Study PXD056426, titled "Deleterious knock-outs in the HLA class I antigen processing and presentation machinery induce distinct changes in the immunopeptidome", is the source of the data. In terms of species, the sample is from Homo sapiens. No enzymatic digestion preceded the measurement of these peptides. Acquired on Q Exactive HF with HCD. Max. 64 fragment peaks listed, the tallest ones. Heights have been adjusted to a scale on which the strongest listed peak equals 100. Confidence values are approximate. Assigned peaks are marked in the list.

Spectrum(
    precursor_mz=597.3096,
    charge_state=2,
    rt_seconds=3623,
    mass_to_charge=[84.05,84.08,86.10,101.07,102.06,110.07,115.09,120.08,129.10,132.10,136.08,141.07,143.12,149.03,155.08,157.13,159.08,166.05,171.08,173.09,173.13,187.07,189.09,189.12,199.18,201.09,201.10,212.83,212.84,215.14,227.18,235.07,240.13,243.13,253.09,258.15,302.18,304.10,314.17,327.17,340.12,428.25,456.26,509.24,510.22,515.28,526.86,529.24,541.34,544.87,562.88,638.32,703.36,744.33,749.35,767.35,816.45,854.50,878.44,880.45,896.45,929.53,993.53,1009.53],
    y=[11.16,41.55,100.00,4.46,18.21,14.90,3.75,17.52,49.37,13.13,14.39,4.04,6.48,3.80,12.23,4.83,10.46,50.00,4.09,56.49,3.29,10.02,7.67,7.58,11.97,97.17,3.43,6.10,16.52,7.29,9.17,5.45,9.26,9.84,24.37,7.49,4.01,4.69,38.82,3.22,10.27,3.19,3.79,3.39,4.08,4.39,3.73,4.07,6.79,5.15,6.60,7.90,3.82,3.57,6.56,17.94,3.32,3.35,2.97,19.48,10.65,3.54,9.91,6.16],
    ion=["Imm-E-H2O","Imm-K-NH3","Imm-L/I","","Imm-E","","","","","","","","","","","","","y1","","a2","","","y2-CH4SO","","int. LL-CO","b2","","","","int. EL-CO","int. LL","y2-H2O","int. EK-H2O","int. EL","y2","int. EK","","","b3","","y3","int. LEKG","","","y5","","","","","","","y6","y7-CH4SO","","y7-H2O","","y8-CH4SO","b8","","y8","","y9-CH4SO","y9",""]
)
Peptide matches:
1) AELLEKGLSSM(+15.99): very high, 99%
Modifications: oxidation on M11
Calculated monoisotopic mass: 1192.6009 Da
Precursor error: +3.1 ppm
Bond coverage: 7 of 10
Source protein: Protein furry homolog-like (FRYL, O94915)
Organism: Homo sapiens
Order taken from the database: A1-E2, L4-E5, G7-L8